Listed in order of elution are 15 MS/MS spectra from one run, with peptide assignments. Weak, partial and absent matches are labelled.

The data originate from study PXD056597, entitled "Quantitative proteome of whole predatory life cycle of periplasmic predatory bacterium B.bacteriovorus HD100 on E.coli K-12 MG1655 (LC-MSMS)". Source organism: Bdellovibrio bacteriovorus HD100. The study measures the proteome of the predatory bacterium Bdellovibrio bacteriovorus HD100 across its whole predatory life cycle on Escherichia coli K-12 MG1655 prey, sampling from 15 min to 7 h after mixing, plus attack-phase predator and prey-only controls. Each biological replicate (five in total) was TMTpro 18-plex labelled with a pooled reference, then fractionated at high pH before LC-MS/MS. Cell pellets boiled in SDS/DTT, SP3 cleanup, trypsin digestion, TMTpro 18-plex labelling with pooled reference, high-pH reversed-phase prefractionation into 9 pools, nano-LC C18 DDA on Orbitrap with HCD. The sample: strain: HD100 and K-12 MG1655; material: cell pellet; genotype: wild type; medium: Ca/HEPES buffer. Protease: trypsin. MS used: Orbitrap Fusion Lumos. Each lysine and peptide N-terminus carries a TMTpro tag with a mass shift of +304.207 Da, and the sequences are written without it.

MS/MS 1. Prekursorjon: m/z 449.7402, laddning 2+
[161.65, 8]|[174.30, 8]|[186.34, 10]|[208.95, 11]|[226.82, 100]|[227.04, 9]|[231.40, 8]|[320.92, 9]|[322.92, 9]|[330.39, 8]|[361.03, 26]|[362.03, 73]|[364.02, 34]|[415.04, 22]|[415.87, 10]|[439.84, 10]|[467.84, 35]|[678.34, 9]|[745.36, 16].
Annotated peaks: none made
Interpretation: no reliable match

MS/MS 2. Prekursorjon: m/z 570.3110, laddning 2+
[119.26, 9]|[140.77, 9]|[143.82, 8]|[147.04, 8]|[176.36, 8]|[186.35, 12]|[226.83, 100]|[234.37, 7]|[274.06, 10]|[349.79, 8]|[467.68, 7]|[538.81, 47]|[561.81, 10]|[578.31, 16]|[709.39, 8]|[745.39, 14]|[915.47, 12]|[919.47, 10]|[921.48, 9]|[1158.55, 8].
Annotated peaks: none made
Interpretation: none found

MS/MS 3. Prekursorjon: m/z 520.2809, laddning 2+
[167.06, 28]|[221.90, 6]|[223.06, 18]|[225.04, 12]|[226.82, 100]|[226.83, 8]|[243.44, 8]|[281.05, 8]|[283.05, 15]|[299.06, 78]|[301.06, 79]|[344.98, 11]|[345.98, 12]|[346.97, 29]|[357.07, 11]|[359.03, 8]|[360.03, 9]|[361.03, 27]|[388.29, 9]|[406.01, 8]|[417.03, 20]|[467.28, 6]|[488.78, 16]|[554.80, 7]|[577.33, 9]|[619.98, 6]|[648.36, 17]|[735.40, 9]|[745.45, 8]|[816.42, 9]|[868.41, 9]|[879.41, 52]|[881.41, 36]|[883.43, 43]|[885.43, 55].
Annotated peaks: none made
Interpretation: no reliable match

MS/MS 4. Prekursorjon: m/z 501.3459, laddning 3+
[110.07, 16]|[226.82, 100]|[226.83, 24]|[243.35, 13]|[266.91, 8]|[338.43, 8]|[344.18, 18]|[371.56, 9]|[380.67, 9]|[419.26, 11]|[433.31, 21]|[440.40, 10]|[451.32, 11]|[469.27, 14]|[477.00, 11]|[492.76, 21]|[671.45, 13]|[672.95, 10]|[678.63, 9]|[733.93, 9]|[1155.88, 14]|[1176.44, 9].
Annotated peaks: none made
Interpretation: unknown

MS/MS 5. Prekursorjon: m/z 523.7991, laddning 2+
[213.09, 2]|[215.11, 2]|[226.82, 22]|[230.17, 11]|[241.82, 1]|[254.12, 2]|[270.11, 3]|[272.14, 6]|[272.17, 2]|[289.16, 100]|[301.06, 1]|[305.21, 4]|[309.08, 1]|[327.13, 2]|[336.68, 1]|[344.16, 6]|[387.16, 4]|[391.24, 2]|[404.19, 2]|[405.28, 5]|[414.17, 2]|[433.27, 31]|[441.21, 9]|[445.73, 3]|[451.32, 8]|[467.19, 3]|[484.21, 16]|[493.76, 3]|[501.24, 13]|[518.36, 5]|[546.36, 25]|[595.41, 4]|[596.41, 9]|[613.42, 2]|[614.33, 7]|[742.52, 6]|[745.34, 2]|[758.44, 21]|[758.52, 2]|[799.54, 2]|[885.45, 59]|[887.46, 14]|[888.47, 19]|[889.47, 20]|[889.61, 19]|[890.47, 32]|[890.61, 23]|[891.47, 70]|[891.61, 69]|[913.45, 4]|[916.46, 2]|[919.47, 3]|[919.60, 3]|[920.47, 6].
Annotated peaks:
ion	m/z
y2-NH3	215.11
int PDG	270.11
y3-NH3	272.14
y3	289.16
cleaved tag	305.21
int PDGG	327.13
y4-NH3	387.16
y4	404.19
a1	405.28
b1	433.27
y5-NH3	484.21
y5	501.24
a2	518.36
b2	546.36
y6	614.33
b4	758.44
Interpretation: QLPDGGR (confidence 0.55)

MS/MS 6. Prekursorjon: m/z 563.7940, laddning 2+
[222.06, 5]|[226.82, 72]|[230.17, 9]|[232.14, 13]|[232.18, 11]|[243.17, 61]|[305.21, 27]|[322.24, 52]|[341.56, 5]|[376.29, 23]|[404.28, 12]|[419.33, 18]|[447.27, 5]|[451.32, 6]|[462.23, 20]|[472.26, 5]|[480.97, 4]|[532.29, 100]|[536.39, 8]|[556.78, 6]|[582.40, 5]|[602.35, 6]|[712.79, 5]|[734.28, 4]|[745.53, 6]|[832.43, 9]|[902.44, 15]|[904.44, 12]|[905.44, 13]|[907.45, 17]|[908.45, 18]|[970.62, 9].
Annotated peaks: none made
Interpretation: no reliable match

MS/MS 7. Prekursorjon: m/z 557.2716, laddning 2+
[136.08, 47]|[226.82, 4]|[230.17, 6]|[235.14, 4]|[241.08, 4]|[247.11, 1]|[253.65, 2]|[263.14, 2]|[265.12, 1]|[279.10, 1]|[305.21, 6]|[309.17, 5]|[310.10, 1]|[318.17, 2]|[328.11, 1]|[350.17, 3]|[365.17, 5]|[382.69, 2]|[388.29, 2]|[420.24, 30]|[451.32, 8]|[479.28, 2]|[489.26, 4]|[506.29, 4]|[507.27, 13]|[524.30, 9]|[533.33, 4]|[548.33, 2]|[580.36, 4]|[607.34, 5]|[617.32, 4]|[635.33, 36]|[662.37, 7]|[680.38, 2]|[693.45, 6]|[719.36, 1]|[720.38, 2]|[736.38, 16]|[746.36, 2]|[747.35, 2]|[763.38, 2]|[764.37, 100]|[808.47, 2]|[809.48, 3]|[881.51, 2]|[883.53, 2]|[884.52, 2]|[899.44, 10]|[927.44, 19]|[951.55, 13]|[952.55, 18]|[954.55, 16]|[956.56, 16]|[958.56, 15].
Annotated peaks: none made
Interpretation: no reliable match

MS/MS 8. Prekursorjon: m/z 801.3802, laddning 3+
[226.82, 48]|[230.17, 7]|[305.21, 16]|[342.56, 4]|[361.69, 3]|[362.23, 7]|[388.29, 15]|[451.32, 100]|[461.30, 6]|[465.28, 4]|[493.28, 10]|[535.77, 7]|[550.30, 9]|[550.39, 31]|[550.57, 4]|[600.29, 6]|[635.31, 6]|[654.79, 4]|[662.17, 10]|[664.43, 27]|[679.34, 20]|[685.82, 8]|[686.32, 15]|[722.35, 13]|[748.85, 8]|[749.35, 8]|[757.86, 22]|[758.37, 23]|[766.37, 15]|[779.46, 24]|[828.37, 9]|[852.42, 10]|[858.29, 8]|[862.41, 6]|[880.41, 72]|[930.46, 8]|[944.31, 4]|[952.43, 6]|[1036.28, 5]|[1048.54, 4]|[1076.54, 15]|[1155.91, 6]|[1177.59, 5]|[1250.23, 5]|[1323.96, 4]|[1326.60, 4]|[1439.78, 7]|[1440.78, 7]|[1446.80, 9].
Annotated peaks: none made
Interpretation: no confident match

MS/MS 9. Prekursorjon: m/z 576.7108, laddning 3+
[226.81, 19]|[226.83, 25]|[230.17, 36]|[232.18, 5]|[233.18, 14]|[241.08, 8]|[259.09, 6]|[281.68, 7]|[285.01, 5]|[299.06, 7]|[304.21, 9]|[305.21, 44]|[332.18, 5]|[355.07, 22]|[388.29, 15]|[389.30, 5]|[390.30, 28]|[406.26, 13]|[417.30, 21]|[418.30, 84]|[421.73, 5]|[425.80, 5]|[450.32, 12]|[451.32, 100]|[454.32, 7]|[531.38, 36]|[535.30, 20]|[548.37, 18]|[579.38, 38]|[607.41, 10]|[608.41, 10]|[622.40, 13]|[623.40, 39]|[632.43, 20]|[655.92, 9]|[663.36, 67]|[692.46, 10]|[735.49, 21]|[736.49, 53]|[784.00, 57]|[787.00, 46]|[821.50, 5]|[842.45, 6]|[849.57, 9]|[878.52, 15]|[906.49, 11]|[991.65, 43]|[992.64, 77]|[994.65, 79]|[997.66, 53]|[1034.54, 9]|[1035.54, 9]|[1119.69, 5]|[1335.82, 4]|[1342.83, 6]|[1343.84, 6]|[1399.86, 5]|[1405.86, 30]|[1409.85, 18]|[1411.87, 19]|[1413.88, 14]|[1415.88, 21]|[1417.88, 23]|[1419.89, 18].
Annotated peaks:
ion	m/z
y2-NH3(2+)	281.68
cleaved tag	305.21
a1	390.30
b2-NH3(2+)	417.30
b1	418.30
b2(2+)	425.80
y1	451.32
b3(2+)	454.32
y2	579.38
y6(2+)	655.92
y4	821.50
y5	878.52
Interpretation: LKGLEQK (confidence 0.65)

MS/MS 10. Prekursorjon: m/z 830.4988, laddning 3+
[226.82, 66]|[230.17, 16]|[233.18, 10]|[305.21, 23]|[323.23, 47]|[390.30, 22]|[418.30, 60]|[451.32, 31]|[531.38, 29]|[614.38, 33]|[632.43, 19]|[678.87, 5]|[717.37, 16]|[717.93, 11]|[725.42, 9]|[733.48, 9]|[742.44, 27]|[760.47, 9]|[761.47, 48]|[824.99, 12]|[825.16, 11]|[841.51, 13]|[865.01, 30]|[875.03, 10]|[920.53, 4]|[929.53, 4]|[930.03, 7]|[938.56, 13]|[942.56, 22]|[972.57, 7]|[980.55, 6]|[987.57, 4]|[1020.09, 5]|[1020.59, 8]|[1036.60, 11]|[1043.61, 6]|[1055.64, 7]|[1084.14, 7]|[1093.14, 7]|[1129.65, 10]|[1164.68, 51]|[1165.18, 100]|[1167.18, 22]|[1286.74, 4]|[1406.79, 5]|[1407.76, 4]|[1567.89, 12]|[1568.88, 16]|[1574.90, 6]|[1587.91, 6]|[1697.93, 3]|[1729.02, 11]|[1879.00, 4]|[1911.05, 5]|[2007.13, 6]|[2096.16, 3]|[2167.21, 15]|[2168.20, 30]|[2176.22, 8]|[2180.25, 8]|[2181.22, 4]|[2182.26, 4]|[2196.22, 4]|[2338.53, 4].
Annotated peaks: none made
Interpretation: no confident match

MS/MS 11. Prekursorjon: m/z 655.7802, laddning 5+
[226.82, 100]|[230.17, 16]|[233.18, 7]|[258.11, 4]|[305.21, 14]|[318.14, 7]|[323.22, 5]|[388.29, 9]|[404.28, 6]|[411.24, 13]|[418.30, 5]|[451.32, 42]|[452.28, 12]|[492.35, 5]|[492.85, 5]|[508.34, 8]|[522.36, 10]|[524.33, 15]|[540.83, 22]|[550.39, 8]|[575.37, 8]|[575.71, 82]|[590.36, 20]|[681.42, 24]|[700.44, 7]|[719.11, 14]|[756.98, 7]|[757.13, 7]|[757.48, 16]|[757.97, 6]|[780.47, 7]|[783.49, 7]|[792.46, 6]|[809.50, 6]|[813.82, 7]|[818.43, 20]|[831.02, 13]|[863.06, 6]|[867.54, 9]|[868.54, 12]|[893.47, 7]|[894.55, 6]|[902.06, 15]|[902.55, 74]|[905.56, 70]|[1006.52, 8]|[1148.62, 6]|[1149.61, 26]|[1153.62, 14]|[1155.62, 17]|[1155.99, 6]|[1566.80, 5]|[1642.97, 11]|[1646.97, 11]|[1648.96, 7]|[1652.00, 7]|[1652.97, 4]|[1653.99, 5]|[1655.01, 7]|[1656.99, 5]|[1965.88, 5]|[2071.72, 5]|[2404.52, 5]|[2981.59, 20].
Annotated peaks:
ion	m/z
cleaved tag	305.21
int PYG	318.14
b1	404.28
y3	411.24
y4	524.33
b4(2+)	540.83
b7(3+)	575.71
b5(2+)	590.36
b10(3+)	681.42
b11(3+)	719.11
b12(3+)	757.13
y6	818.43
b7(2+)	863.06
y8	1006.52
Interpretation: VKEDVLKPYGLNSTYMIHVR (confidence 0.95)
Modified residues: only the fixed ones; Molecular formula: C131[13C]21H247N31[15N]6O39S; Calculated mass: 3273.8729 Da; Taxon: Bdellovibrio bacteriovorus

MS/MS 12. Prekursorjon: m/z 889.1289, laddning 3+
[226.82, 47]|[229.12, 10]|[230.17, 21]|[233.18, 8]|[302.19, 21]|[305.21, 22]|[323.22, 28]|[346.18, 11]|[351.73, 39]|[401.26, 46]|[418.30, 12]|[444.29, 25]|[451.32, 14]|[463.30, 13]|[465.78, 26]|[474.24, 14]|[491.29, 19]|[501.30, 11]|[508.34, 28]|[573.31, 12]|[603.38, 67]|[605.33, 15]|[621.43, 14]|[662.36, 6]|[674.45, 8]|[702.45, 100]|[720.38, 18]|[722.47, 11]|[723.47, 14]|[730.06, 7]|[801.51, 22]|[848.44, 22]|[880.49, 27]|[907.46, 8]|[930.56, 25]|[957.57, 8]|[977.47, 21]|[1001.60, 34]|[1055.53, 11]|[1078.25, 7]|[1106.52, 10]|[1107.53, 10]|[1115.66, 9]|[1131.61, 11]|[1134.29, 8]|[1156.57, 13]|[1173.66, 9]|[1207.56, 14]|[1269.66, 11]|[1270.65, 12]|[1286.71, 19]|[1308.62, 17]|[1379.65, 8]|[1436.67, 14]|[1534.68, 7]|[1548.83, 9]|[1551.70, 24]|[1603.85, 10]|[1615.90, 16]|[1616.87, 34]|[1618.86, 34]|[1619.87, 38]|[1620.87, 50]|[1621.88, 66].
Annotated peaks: none made
Interpretation: not identified

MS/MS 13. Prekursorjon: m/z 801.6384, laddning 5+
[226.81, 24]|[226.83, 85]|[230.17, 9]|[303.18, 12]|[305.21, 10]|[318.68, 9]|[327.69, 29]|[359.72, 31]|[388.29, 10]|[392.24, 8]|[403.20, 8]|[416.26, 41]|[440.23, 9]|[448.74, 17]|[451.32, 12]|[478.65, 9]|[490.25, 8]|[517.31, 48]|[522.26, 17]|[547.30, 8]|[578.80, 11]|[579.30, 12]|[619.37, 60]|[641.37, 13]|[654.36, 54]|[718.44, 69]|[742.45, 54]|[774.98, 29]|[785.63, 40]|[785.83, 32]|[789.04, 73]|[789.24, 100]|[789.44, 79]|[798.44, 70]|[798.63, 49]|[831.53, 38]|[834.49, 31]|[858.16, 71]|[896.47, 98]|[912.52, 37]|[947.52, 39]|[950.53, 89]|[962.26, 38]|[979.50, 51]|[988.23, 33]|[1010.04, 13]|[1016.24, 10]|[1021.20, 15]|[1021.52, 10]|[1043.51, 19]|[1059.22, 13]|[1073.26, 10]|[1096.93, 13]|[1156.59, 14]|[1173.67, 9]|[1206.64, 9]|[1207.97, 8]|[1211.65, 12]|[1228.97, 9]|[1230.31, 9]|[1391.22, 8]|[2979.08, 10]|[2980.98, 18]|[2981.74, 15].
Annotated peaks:
ion	m/z
y2	303.18
cleaved tag	305.21
b1	392.24
y3	416.26
y4	517.31
b3	619.37
b4	718.44
b12(3+)	742.45
b9(2+)	774.98
b5	831.53
b14(3+)	834.49
b15(3+)	858.16
b16(3+)	912.52
Interpretation: SLNVLLGKDEKDFEAYSLM[Oxidation]GNAYTLQR (confidence 0.90)
Modified residues: oxidation on M19; Molecular formula: C160[13C]21H290N38[15N]6O54S; Calculated mass: 4003.1546 Da; Taxon: Bdellovibrio bacteriovorus

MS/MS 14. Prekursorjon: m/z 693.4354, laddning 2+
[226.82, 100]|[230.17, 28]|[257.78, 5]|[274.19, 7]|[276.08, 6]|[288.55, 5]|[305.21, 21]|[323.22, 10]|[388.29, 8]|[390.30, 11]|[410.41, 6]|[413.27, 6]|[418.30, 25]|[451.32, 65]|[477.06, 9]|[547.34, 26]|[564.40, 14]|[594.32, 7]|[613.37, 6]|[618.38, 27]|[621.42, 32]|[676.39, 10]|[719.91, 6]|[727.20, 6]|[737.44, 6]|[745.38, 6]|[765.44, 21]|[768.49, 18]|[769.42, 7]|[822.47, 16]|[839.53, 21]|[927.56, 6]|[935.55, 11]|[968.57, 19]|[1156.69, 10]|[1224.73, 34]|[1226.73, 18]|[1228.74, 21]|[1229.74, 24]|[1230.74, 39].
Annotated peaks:
ion	m/z
cleaved tag	305.21
a1	390.30
b1	418.30
y1	451.32
b2	547.34
b3	618.38
y3	621.42
a4	737.44
b4	765.44
y4	768.49
y5	839.53
b6	935.55
y6	968.57
Interpretation: IEAFLGK (confidence 0.20); IEALFGK (confidence 0.20)

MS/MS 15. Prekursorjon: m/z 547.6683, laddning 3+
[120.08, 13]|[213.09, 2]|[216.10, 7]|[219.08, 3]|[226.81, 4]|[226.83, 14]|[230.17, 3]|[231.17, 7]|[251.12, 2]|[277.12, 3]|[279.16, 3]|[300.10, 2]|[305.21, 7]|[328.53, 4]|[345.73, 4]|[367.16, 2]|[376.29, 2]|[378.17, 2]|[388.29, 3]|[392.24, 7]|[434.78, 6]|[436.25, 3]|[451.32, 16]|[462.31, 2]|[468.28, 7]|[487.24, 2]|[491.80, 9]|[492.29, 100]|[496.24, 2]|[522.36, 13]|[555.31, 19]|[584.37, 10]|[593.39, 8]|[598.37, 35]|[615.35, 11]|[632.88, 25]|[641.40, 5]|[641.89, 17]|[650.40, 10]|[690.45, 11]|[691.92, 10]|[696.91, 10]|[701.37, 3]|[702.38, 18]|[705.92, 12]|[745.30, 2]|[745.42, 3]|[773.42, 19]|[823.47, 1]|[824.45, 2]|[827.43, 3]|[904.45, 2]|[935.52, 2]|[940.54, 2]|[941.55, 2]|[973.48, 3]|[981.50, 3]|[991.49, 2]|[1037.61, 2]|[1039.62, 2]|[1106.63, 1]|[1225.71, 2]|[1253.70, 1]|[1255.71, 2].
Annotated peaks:
ion	m/z
int SQ	216.10
y2	231.17
cleaved tag	305.21
b2(2+)	434.78
b1	436.25
b3(2+)	492.29
b5(2+)	598.37
b6-H2O(2+)	632.88
b6(2+)	641.89
b7-H2O(2+)	696.91
b7(2+)	705.92
Interpretation: MKDLVSQLV (confidence 0.70)
Looks chimeric with: SYFAMSMFETPAAK, charge 4, m/z 548.04; its peaks: y1 451.32, y2 522.36, b2 555.31, y3 593.39, y4 690.45, b3 702.38, b4 773.42, b5 904.45, b6 991.49